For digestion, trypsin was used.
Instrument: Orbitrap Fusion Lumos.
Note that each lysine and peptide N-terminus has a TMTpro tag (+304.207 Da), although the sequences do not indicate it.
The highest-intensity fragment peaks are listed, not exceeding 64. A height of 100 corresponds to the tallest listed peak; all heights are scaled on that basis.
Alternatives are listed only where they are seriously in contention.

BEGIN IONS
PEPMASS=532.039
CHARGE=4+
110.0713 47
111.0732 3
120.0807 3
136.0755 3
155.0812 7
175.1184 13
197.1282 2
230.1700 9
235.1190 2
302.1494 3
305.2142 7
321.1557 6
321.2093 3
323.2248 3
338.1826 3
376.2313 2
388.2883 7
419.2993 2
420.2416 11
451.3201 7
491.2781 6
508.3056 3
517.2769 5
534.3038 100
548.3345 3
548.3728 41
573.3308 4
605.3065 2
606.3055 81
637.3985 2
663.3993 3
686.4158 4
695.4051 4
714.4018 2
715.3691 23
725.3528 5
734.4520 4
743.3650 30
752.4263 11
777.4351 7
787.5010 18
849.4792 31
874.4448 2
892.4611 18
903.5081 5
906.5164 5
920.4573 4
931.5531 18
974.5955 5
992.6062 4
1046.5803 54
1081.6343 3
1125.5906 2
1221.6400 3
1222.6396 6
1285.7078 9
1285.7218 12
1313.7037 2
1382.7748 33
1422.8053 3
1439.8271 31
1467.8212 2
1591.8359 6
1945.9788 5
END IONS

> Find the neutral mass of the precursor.
2124.127 Da, from (m/z − 1.00728) × 4.

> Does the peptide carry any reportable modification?
Negative.

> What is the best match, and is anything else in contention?
1) DADHPGFKDPVYR | 99%

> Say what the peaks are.
175.1184: y1 +R
338.1826: y2 +Y
534.3038: y4 +PV
1081.6343: y6 +KD
1285.7218: y8 +GF
1382.7748: y9 +P
420.2416: b1 +D
491.2781: b2 +A
606.3055: b3 +D
743.3650: b4 +H
1591.8359: b9
321.1557: y2-NH3
517.2769: y4-NH3
725.3528: b4-H2O
715.3691: a4
155.0812: int(PG)
197.1282: int(PV)
235.1190: int(HP)
302.1494: int(PGF)
548.3345: int(KD)
637.3985: int(GFK)
695.4051: int(FKD)
734.4520: int(PGFK)
752.4263: int(GFKD)
849.4792: int(PGFKD)
110.0713: imm H
120.0807: imm F
136.0755: imm Y
305.2142: tag ion
111.0732: imm H iso1

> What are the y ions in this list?
y1, y2, y4, y6, y8 and y9.

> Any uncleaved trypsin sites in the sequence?
missed=1; after K8.